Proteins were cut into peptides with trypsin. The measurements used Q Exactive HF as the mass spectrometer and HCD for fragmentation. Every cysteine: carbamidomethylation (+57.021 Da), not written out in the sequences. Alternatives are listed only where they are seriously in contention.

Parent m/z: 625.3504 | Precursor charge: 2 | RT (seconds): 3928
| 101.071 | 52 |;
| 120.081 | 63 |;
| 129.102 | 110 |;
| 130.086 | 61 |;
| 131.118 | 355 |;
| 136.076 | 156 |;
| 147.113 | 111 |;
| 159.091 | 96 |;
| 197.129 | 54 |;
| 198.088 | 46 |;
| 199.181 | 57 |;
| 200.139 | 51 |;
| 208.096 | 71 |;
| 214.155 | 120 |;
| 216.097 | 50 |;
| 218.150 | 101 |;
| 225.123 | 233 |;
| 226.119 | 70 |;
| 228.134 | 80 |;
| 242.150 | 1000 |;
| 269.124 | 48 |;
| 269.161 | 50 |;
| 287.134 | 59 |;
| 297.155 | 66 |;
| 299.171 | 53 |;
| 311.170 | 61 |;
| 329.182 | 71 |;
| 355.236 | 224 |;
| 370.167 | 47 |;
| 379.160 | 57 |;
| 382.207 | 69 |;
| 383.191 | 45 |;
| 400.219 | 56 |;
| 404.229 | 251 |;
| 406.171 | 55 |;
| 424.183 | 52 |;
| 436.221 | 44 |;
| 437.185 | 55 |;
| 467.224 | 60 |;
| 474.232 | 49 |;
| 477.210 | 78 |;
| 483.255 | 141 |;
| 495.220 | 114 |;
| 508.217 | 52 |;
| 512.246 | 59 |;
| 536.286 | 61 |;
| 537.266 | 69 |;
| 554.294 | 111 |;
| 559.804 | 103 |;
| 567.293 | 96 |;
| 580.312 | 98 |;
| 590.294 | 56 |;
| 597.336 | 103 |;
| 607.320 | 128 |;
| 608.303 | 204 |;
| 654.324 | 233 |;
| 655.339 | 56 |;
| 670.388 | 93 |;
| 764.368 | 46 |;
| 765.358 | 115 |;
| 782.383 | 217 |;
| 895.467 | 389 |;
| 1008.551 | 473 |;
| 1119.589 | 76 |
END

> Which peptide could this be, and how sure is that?
IQIIQSYWAK (near certain, 99%)

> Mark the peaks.
101.07 = imm. Q; 129.10 = y1-H2O; 130.09 = y1-NH3; 136.08 = imm. Y; 147.11 = y1; 159.09 = imm. W; 198.09 = int. QS-H2O; 200.14 = y2-H2O; 214.16 = a2; 216.10 = int. QS; 218.15 = y2; 225.12 = b2-NH3; 242.15 = b2; 311.17 = int. IQS-H2O; 329.18 = int. IQS; 355.24 = b3; 379.16 = int. QSY; 404.23 = y3; 437.19 = int. SYW; 508.22 = int. SYWA; 559.80 = y9-H2O++; 567.29 = y4; 654.32 = y5; 764.37 = y6-H2O; 765.36 = y6-NH3; 782.38 = y6; 895.47 = y7; 1008.55 = y8; 1119.59 = y9-NH3

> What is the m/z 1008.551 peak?
At m/z 1008.551 the ion is y8, which denotes the last 8 residues (IIQSYWAK), charge 1+.

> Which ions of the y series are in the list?
y1, y2, y3, y4, y5, y6, y7 and y8.

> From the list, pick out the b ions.
b2 and b3.

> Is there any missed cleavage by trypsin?
No site was missed.